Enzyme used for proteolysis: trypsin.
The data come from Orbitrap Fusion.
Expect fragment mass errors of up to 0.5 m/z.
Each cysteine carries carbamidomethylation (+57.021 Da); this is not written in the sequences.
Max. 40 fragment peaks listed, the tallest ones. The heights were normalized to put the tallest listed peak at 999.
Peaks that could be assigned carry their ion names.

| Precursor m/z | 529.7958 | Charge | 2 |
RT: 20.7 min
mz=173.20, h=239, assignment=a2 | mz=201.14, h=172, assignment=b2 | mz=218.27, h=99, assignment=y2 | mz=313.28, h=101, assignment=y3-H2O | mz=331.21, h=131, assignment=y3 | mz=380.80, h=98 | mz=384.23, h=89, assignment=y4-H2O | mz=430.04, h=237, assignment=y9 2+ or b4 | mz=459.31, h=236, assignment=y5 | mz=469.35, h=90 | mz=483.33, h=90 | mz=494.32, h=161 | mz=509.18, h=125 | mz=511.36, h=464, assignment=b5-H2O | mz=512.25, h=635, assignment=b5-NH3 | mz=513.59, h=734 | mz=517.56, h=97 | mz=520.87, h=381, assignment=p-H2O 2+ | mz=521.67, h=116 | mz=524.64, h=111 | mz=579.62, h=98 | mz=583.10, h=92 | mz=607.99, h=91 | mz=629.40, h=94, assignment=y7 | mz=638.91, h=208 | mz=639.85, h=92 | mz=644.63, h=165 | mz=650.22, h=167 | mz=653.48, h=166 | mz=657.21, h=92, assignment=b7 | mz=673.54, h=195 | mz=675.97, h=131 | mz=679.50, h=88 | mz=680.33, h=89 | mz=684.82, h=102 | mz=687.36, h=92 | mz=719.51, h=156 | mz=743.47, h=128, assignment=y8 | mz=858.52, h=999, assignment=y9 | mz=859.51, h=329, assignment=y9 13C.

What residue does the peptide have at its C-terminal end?
Lysine (K)

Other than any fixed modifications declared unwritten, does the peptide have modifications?
Nope.

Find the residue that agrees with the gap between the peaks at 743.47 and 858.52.
The spacing comes out at 115.05. That corresponds to aspartate (D), residue mass 115.03.

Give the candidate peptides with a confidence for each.
SIDNVAGALAK - very strong, 99%

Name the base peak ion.
The ion at m/z 858.52 is y9, corresponding to the last 9 residues (DNVAGALAK), charge 1+.

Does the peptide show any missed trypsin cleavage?
Missed sites: 0.

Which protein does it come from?
Hemoglobin subunit zeta (HBZ1, P13787), residues 73 to 83.